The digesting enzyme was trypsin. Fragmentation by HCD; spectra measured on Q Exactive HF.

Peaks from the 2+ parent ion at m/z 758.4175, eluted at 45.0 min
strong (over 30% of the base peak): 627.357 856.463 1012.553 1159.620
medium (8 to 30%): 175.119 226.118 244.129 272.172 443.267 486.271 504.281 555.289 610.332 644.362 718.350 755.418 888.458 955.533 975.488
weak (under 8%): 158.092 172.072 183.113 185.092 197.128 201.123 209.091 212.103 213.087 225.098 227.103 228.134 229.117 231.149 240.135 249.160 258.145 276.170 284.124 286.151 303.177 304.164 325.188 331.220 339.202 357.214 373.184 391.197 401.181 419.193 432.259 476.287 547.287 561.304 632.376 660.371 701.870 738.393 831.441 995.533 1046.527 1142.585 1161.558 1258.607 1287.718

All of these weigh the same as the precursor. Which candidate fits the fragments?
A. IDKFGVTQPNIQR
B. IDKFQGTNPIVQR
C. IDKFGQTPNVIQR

A (IDKFGVTQPNIQR).

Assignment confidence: confident, 99%
Assignments:
1012.553,y9
1159.620,y10
856.463,y7
627.357,y5
175.119,y1
226.118,int. QP
244.129,int. DK
504.281,b4
955.533,y8
644.362,y11^2
755.418,y6
610.332,y5-17
486.271,b4-18
660.371,b6
357.214,b3
303.177,y2
201.123,a2
738.393,y6-17
229.117,b2
304.164,int. FGV
561.304,b5
391.197,int. DKF
339.202,b3-18
212.103,int. PN
701.870,y12^2
632.376,a6
325.188,int. PNI
1287.718,y11
995.533,y9-17
228.134,int. NI
432.259,int. KFGV
258.145,int. GVT
1142.585,y10-17
158.092,y1-17
476.287,a4
286.151,y2-17
240.135,int. GVT-18
276.170,int. KF